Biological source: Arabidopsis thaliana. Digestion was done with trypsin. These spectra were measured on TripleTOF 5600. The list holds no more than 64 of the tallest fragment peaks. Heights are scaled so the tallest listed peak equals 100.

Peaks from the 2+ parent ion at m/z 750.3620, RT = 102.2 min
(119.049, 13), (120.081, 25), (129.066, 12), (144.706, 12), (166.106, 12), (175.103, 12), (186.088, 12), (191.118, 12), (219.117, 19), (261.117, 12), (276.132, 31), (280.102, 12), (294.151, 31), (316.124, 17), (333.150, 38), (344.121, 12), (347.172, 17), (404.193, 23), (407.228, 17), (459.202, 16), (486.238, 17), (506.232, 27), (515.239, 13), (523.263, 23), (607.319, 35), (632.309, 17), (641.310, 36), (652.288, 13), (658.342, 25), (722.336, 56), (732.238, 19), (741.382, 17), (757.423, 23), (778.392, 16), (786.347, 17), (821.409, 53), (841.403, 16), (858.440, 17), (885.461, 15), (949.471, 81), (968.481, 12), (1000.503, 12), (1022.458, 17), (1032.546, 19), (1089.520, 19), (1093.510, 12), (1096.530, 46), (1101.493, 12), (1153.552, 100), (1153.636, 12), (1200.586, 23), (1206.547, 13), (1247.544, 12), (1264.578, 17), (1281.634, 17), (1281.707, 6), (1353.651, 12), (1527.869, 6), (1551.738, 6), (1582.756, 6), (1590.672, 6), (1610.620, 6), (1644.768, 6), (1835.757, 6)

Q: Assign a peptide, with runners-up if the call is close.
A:
- AFQGFQVDEALM(+15.99)K (confidence 99%)

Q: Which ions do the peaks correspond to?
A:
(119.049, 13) n/a, (120.081, 25) immonium F, (129.066, 12) n/a, (144.706, 12) n/a, (166.106, 12) n/a, (175.103, 12) n/a, (186.088, 12) internal-QG, (191.118, 12) a2, (219.117, 19) b2, (261.117, 12) n/a, (276.132, 31) internal-FQ, (280.102, 12) n/a, (294.151, 31) y2, (316.124, 17) n/a, (333.150, 38) n/a, (344.121, 12) n/a, (347.172, 17) b3, (404.193, 23) b4, (407.228, 17) y3, (459.202, 16) n/a, (486.238, 17) n/a, (506.232, 27) n/a, (515.239, 13) n/a, (523.263, 23) n/a, (607.319, 35) y5, (632.309, 17) y11-H2O^2+, (641.310, 36) y11^2+, (652.288, 13) n/a, (658.342, 25) y6-CH4SO, (722.336, 56) y6, (732.238, 19) n/a, (741.382, 17) n/a, (757.423, 23) n/a, (778.392, 16) b7, (786.347, 17) n/a, (821.409, 53) y7, (841.403, 16) n/a, (858.440, 17) n/a, (885.461, 15) n/a, (949.471, 81) y8, (968.481, 12) n/a, (1000.503, 12) n/a, (1022.458, 17) b9, (1032.546, 19) n/a, (1089.520, 19) n/a, (1093.510, 12) b10, (1096.530, 46) y9, (1101.493, 12) n/a, (1153.552, 100) y10, (1153.636, 12) n/a, (1200.586, 23) n/a, (1206.547, 13) n/a, (1247.544, 12) n/a, (1264.578, 17) y11-NH3, (1281.634, 17) y11, (1281.707, 6) n/a, (1353.651, 12) n/a, (1527.869, 6) n/a, (1551.738, 6) n/a, (1582.756, 6) n/a, (1590.672, 6) n/a, (1610.620, 6) n/a, (1644.768, 6) n/a, (1835.757, 6) n/a

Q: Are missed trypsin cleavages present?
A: The peptide contains none.

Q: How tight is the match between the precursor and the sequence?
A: The m/z should be 750.3636 in theory, so the error is -2.1 ppm.

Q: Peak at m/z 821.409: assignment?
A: Ion: y7. m/z: 821.409. Corresponds to the last 7 residues (VDEALMK), charge 1+.

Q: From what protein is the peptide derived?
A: Ornithine transcarbamylase, chloroplastic (OTC, O50039), residues 310 to 322; it is shared, with other genes numbering 2.